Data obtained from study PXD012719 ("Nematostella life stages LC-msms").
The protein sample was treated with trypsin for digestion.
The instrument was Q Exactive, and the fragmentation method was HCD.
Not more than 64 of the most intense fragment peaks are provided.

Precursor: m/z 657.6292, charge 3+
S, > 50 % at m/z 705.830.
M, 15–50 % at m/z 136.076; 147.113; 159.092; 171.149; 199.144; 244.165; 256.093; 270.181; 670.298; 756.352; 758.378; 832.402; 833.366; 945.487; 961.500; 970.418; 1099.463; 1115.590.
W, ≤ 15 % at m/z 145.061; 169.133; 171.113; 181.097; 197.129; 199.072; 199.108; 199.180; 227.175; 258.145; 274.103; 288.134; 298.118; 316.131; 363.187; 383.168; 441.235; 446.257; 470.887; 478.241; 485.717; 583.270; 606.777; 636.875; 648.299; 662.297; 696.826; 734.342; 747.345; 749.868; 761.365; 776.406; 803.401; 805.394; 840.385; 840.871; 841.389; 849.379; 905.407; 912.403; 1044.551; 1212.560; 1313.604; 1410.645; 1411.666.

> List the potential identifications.
GSEWTPTLEHYSGYSEK (99%)

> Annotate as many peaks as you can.
y12 2+ at 705.830; y13 2+ at 756.352; immonium Y at 136.076; immonium W at 159.092; b3-H2O at 256.093; y8 at 970.418; y1 at 147.113; y7 at 833.366; y9 at 1099.463; y6 at 670.298; y12-H2O 2+ at 696.826; y12 at 1410.645; y14 2+ at 849.379; y3 at 363.187; internal-TP at 199.108; internal-TP-CO at 171.113; b2 at 145.061; y13-H2O 2+ at 747.345; y10 2+ at 606.777; internal-WT at 288.134; y11-H2O 2+ at 648.299; b3 at 274.103; y10 at 1212.560; y15-NH3 2+ at 905.407; y11 at 1313.604; y2-H2O at 258.145; y8 2+ at 485.717; internal-EW-H2O at 298.118; internal-PTLE at 441.235; internal-EW at 316.131; y14-NH3 2+ at 840.871; internal-TP-H2O at 181.097; y5 at 583.270; y14-H2O 2+ at 840.385

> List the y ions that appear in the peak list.
y1, y3, y5, y6, y7, y8, y9, y10, y11, y12, y13 and y14.

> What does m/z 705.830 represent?
The signal at m/z 705.830 corresponds to y12 2+, namely the last 12 residues (PTLEHYSGYSEK), charge 2+.

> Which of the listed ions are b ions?
b2 and b3.

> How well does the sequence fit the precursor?
From the calculated m/z, 657.6304, an error of -1.8 ppm follows.